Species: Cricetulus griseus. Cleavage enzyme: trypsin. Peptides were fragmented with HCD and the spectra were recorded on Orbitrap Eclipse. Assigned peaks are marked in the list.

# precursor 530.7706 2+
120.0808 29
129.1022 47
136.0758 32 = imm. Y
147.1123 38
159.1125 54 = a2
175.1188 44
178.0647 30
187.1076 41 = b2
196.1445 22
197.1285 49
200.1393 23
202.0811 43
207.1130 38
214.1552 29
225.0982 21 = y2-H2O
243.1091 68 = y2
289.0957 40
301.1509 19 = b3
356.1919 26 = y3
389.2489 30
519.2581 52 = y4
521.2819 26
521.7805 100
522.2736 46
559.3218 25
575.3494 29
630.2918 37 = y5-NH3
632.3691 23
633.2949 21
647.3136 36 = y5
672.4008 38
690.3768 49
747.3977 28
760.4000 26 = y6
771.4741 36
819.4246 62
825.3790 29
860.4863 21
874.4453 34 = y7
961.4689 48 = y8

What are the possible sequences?
VSNLQYLHS
Assignment confidence: near certain, 99%

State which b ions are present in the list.
b2 and b3.

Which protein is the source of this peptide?
Signal recognition particle subunit SRP68 (Srp68, A0A9J7GBS4), residues 372 to 380; it is shared, with other genes numbering 3.

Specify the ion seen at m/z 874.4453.
You are looking at y7 at m/z 874.4453, which corresponds to the last 7 residues (NLQYLHS), charge 1+.

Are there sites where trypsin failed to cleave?
Count: 0.